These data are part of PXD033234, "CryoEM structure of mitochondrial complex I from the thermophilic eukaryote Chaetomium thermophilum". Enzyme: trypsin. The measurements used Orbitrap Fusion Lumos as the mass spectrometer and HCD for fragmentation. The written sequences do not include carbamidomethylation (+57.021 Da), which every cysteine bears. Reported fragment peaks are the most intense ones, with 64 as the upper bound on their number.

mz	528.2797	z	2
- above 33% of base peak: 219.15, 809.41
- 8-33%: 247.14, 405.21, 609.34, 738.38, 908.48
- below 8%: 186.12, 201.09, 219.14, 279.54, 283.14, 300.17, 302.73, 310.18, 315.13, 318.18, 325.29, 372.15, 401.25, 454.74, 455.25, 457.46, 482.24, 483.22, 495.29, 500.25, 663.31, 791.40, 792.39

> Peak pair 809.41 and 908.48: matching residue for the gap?
Taking the difference yields 99.07, in agreement with valine (V), residue mass 99.07.

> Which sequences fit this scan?
1. FVAENGKYK, probability 0.99

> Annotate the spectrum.
ion	m/z
y2	310.18
y4	495.29
y5	609.34
y6	738.38
y7	809.41
y7^2	405.21
y8	908.48
y8^2	454.74
b2	247.14
b3	318.18
y7-18	791.40
y7-17	792.39
b3-18	300.17
a2	219.15
int GK	186.12
int AE	201.09
int AEN	315.13
int AENG	372.15